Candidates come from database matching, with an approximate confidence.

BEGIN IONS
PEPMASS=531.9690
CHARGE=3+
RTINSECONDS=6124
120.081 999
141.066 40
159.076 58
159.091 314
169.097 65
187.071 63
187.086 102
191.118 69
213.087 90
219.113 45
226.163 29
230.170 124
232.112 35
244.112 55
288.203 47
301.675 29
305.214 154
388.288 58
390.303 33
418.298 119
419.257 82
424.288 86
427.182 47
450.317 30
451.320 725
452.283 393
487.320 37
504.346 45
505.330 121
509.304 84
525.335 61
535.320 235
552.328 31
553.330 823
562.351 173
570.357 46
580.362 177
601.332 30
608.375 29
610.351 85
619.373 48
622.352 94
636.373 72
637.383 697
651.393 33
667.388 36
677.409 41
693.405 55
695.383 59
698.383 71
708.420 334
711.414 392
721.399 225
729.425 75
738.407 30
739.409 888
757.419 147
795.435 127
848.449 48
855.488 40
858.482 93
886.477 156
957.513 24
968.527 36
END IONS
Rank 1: [+304.2071]-FTWFAGEK[+304.2071] (confidence 99%)
Chemical formula: C65[13C]14H114N12[15N]4O18; Source protein: Glutathione S-transferase Mu 5 (Gstm5, P48774); Protein positions: 148-155
Annotation: imm F 120.081, internal GE-CO 159.076, imm W 159.091, internal GE 187.071, internal FA-CO 191.118, internal FA 219.113, y1^2+ 226.163, intact tag 305.214, a1 424.288, y1 451.320, b1 452.283, a2 525.335, b2-H2O 535.320, b2 553.330, y2-H2O 562.351, y2 580.362, y3-H2O 619.373, y3 637.383, y4 708.420, a3 711.414, b3-H2O 721.399, b3 739.409, y5 855.488, a4 858.482, b4 886.477, b5 957.513

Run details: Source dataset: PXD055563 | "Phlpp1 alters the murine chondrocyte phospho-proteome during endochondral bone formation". The sample originates from Mus musculus. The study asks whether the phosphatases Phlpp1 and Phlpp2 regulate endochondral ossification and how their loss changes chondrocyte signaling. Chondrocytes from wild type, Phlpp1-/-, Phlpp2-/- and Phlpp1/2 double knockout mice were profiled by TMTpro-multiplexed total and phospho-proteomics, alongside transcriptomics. Proteolytic enzyme: trypsin. Analysis was carried out on Orbitrap Fusion Lumos.